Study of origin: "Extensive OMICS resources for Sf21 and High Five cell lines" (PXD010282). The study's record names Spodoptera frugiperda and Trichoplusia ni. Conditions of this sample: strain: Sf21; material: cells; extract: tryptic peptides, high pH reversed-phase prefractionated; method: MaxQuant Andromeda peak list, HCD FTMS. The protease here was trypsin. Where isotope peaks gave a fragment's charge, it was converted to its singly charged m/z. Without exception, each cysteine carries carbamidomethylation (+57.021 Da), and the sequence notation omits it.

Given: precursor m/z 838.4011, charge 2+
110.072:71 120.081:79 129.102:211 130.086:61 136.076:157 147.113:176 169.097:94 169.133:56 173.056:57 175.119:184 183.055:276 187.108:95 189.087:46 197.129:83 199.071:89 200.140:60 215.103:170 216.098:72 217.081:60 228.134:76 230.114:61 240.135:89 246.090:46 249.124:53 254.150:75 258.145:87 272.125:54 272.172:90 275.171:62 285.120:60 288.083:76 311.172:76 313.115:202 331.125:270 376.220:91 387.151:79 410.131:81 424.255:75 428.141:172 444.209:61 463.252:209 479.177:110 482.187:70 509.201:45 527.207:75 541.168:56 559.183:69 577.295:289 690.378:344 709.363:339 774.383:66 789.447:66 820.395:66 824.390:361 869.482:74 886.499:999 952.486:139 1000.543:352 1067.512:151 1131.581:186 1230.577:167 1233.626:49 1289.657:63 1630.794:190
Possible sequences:
1. VDGDGTMNPVLNSTQK, probability 99%
Error: -0.4 ppm
Intensity explained: 54%
Order not shown by the fragments: V1-D2, G5-T6
Peak annotations:
ion	m/z
y_1	147.113
y_2	275.171
y_3	376.220
y_4	463.252
y_5	577.295
y_6	690.378
y_7	789.447
y_8	886.499
y_9	1000.543
y_10	1131.581
y_12	1289.657
b_2	215.103
b_3	272.125
b_4	387.151
y_1-H2O	129.102
y_1-NH3	130.086
y_2-NH3	258.145
b_6-H2O	527.207
a_2	187.108
internal PV-CO	169.133
internal DG	173.056
internal ST	189.087
internal PV	197.129
internal LN-CO	200.140
internal LN	228.134
internal TQ	230.114
internal MN	246.090
internal DGD	288.083
internal NPV	311.172
internal GDGT	331.125
internal NPVL	424.255